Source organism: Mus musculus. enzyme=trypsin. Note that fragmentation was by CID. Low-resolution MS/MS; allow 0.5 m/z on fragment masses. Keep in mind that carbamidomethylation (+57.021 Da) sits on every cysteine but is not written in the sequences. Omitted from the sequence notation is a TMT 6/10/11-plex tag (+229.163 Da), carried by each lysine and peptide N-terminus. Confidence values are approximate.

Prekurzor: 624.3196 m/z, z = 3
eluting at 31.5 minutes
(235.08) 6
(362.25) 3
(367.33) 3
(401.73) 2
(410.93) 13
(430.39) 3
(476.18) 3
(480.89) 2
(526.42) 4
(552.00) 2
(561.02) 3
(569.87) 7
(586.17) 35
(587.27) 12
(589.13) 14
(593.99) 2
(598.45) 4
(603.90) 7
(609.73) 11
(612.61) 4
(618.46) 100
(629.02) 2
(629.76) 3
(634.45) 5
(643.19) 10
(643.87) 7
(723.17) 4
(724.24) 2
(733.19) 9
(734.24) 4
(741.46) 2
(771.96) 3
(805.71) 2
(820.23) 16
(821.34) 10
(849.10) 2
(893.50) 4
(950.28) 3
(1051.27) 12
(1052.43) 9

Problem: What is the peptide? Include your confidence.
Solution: VFQECGTPHPVQSR
Confidence: 0.99
Could also be: none in contention

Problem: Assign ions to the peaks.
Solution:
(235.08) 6 [?]
(362.25) 3 [y6^2]
(367.33) 3 [?]
(401.73) 2 [?]
(410.93) 13 [y7^2]
(430.39) 3 [?]
(476.18) 3 [b2]
(480.89) 2 [?]
(526.42) 4 [?]
(552.00) 2 [?]
(561.02) 3 [?]
(569.87) 7 [y10^2]
(586.17) 35 [y5]
(587.27) 12 [y5 13C]
(589.13) 14 [?]
(593.99) 2 [?]
(598.45) 4 [?]
(603.90) 7 [?]
(609.73) 11 [?]
(612.61) 4 [?]
(618.46) 100 [prec-H2O^3]
(629.02) 2 [?]
(629.76) 3 [?]
(634.45) 5 [?]
(643.19) 10 [b9^2]
(643.87) 7 [?]
(723.17) 4 [y6]
(724.24) 2 [y6 13C]
(733.19) 9 [b4]
(734.24) 4 [b4 13C]
(741.46) 2 [b11^2]
(771.96) 3 [y13^2]
(805.71) 2 [b12^2]
(820.23) 16 [y7]
(821.34) 10 [y7 13C]
(849.10) 2 [?]
(893.50) 4 [?]
(950.28) 3 [b6]
(1051.27) 12 [b7]
(1052.43) 9 [b7 13C]